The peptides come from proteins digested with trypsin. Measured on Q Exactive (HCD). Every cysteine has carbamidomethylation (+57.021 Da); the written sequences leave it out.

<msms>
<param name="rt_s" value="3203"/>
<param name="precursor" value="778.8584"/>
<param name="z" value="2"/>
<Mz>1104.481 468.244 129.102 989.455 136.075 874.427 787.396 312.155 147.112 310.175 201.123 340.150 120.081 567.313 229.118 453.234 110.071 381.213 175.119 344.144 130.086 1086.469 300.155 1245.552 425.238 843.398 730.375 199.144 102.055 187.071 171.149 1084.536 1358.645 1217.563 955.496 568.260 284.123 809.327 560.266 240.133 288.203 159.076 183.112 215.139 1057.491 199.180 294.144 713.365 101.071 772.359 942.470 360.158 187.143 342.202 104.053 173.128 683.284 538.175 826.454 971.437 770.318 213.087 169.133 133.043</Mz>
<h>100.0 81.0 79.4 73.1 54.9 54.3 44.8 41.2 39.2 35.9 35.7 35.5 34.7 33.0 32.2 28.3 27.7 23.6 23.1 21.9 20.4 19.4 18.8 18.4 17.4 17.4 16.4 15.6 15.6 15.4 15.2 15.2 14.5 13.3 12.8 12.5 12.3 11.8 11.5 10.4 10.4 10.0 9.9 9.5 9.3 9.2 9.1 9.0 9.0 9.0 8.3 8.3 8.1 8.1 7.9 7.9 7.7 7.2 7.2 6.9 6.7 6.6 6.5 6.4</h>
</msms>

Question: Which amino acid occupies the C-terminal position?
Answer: K = lysine.

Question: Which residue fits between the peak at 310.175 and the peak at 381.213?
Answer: The interval measures 71.038 and matches alanine (A), residue mass 71.037.

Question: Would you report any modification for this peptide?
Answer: Yes, this peptide has cyclisation to pyroglutamate on the N-terminus.

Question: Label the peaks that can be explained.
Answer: 147.112 y1 +K, 310.175 y2 +Y, 381.213 y3 +A, 468.244 y4 +S, 567.313 y5 +V, 730.375 y6 +Y, 787.396 y7 +G, 874.427 y8 +S, 989.455 y9 +D, 1104.481 y10 +D, 1217.563 y11 +L, 340.150 b3 +[Gln->pyro-Glu]-QDI, 453.234 b4 +L, 568.260 b5 +D, 683.284 b6 +D, 770.318 b7 +S, 129.102 y1-18, 130.086 y1-17, 971.437 y9-18, 1086.469 y10-18, 809.327 b8-18, 312.155 a3, 425.238 a4, 159.076 internal SA, 342.202 internal DIL, 344.144 internal LDD, 101.071 imm Q, 136.075 imm Y

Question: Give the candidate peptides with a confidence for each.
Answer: [Gln->pyro-Glu]-QDILDDSGYVSAYK
ID confidence: high
Looks chimeric with: DIMLEELSHLSNR, 2+, precursor 778.89. Ions: 175.119 y1, 229.118 b2, 360.158 b3, 713.365 y6, 826.454 y7, 955.496 y8, 1084.536 y9